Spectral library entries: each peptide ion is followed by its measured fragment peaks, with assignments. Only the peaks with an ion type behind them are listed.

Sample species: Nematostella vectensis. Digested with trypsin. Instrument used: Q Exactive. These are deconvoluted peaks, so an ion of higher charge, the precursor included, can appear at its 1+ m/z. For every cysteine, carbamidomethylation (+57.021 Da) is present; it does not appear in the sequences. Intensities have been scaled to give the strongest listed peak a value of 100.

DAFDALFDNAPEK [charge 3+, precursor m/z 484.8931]
102.0555   2 = imm. E;
120.0810   100 = imm. F;
129.1026   6 = y1-H2O;
130.0656   2 = y2-NH3++;
130.0865   4 = y1-NH3;
147.1127   10 = y1;
157.1335   2 = internal AL-CO;
159.0766   10 = a2;
185.1293   2 = internal AL;
187.0714   5 = b2;
227.1027   3 = internal PE;
230.0776   1 = internal DN;
235.1079   6 = internal FD-CO;
258.1454   2 = y2-H2O;
263.1025   6 = internal FD;
300.1559   1 = internal DAL;
334.1394   6 = b3;
373.2078   17 = y3;
431.1556   1 = b4-H2O;
444.2462   2 = y4;
449.1689   3 = b4;
520.2061   3 = b5;
558.2870   4 = y5;
656.2916   1 = y6-NH3;
673.3145   9 = y6;
820.3806   8 = y7
Confidence in the match: 0.99

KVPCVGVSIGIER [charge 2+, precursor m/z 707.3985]
175.1191   3 = y1;
228.1704   2 = b2;
230.0959   2 = internal PC-CO;
258.0906   10 = internal PC;
357.1592   5 = internal VPC;
414.1811   2 = internal PCVG;
474.2702   2 = y4;
513.2479   2 = internal PCVGV;
545.2877   1 = y10++;
674.3823   7 = y6;
830.4727   14 = y8;
929.5410   11 = y9;
1089.5736   5 = y10;
1186.6248   100 = y11;
1285.6882   6 = y12;
1413.7891   39 = p
Confidence in the match: 0.99

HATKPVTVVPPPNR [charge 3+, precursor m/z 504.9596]
110.0716   14 = imm. H;
169.1332   4 = internal PV-CO;
173.1286   7 = internal VT-CO;
175.1186   5 = y1;
181.1083   3 = a2;
183.1129   2 = internal VT-H2O;
197.1284   4 = internal PV;
201.1228   5 = internal VT;
209.1033   10 = b2;
242.1368   5 = y4++;
386.2186   5 = y3;
438.2441   2 = b4;
467.2788   3 = b9++;
483.2675   16 = y4;
563.2972   4 = y5-NH3;
580.3200   100 = y5;
606.3714   11 = a6;
634.3679   10 = b6;
679.3853   8 = y6;
717.4034   9 = b7-H2O;
735.4145   5 = b7;
778.4543   4 = y7;
806.4882   19 = a8;
816.4724   14 = b8-H2O;
834.4814   14 = b8;
879.5002   4 = y8;
905.5550   12 = a9;
915.5387   3 = b9-H2O;
933.5426   2 = b9
Confidence in the match: 0.99

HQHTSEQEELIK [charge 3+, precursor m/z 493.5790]
102.0553   14 = imm. E;
110.0716   67 = imm. H;
129.1024   100 = y1-H2O;
130.0860   45 = y1-NH3;
147.1128   60 = y1;
202.0957   15 = b3++;
260.1963   12 = y2;
266.1247   9 = b2;
287.1299   36 = b5-H2O++;
360.6549   11 = b6++;
385.1714   19 = b3-H2O;
415.6761   8 = b7-H2O++;
489.2050   28 = b8++;
504.2302   18 = b4;
610.2760   8 = b10++;
631.3601   11 = y5;
1088.4336   22 = b9-H2O;
1106.4462   50 = b9
Confidence in the match: 0.99